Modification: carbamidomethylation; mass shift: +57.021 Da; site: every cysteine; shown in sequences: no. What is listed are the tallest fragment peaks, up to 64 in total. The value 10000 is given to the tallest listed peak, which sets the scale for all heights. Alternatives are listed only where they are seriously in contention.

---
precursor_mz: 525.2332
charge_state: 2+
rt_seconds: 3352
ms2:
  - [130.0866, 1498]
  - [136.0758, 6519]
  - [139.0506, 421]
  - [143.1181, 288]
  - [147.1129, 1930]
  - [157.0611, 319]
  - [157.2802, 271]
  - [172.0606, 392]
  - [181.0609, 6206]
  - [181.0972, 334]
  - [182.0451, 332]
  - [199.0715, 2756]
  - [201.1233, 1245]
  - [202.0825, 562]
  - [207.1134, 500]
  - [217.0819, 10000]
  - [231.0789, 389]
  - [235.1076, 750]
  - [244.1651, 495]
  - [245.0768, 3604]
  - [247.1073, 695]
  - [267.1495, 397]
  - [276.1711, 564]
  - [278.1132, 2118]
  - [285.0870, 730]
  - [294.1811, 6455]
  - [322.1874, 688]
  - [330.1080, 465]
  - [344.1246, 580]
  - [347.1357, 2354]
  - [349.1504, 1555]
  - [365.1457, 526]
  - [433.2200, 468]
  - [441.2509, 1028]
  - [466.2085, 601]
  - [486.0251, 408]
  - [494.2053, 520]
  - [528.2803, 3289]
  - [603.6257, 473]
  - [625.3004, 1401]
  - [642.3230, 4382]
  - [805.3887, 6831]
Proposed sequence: DEYNSFFK (prob. 0.99)
PTMs: none
Molecular formula: C49H64N10O16
Theoretical neutral mass: 1048.4502 Da
Precursor mass error: +1.6 ppm
Cleavages seen: 6 of 7
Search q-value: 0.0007
Precursor neutral mass: 1048.452 Da
Stretches of unproven order: D1-E2
Peak annotations:
130.09: y1-NH3
136.08: Imm-Y
147.11: y1
202.08: internal NS
207.11: internal SF-CO
217.08: a2
235.11: internal SF
245.08: b2
276.17: y2-H2O
278.11: internal YN
294.18: y2
347.14: internal YNS-H2O
349.15: internal NSF
365.15: internal YNS
441.25: y3
528.28: y4
625.30: y5-NH3
642.32: y5
805.39: y6

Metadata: The sample is from Mus musculus. Experimental condition: material: soleus muscle fiber sarcoplasm, laser-microdissected; extract: tryptic digest. Digestion protease: trypsin. MS used: Q Exactive.